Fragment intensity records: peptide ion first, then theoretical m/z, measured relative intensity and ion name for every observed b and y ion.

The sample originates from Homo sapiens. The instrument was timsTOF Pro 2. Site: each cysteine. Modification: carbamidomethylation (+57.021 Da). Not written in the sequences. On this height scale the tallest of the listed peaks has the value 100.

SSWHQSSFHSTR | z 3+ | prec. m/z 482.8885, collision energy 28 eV
363.20	90	y3
411.20	88	y7^2
475.23	74	y8^2
498.21	38	b4
500.26	75	y4
542.73	100	b9^2
543.76	75	y9^2
626.27	64	b5
636.77	74	b11^2
636.80	94	y10^2
647.33	47	y5
713.30	79	b6
734.36	72	y6
800.33	21	b7
821.39	60	y7
947.40	48	b8
949.45	59	y8
1086.51	42	y9

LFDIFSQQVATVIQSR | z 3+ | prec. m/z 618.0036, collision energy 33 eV
376.19	23	b3
390.21	20	y3
489.27	19	b4
503.29	26	y4
602.36	33	y5
636.34	14	b5
703.41	90	y6
723.37	13	b6
774.45	100	y7
851.43	17	b7
873.52	22	y8
979.49	10	b8
1001.57	10	y9
1078.56	12	b9
1129.63	6	y10
1216.66	7	y11

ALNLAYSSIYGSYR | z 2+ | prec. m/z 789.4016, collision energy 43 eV
299.17	97	b3
338.18	32	y2
412.26	79	b4
425.21	35	y3
482.24	42	y4
483.29	39	b5
645.30	66	y5
646.36	50	b6
758.38	44	y6
820.42	25	b8
845.42	20	y7
932.45	92	y8
1095.51	100	y9
1166.55	43	y10
1279.63	29	y11
1393.67	31	y12